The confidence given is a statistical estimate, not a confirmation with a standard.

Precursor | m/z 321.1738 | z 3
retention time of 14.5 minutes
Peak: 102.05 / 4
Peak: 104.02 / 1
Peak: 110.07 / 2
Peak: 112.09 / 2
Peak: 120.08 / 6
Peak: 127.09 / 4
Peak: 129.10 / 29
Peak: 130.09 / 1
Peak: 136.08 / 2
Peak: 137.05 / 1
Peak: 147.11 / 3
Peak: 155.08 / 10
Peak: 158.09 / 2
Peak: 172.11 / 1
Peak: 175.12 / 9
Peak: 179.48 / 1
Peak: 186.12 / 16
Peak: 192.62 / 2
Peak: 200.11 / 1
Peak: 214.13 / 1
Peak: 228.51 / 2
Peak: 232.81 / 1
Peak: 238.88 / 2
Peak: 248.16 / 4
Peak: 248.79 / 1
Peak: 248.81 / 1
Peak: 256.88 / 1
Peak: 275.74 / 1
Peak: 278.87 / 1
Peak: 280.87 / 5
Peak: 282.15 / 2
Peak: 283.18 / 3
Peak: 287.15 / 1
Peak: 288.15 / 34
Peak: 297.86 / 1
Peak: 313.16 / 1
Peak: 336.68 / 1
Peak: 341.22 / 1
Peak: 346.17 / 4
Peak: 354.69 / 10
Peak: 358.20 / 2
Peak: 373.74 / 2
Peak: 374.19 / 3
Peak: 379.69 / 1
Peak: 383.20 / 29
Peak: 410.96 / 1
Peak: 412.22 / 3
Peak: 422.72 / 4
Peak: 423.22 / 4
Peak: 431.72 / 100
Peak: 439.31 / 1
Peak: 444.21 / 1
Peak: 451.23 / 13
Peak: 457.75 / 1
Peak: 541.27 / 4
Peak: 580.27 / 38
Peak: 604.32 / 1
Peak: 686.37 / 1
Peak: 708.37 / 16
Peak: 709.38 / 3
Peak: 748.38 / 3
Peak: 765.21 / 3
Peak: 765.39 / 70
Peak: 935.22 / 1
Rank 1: VPGKEEFR
Confidence in the match: high, 99%
Next best: none in contention
PTMs: none
Formula: C43H68N12O13
Monoisotopic mass: 960.5029 Da
Share of listed intensity explained: 78%
Protein match: Syndetin (VPS50, Q96JG6)
Organism: Homo sapiens
Neutral mass: 960.500 Da
Residues whose order the peaks leave open: E6-F7
Assigned peaks: 102.05 [immonium E]; 112.09 [immonium R-17]; 120.08 [immonium F]; 127.09 [int(PG-28)]; 155.08 [int(PG)]; 158.09 [y1-17]; 175.12 [y1]; 186.12 [int(GK)]; 283.18 [int(PGK)]; 288.15 [y7^3]; 346.17 [y5-17^2]; 354.69 [y5^2]; 374.19 [y6-18^2]; 383.20 [y6^2]; 412.22 [int(PGKE)]; 422.72 [y7-18^2]; 431.72 [y7^2]; 444.21 [int(GKEE)]; 451.23 [y3]; 580.27 [y4]; 708.37 [y5]; 765.39 [y6]

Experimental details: The sample analysed here came from Homo sapiens. Digestion was done with trypsin. The technique used to fragment the peptides was HCD.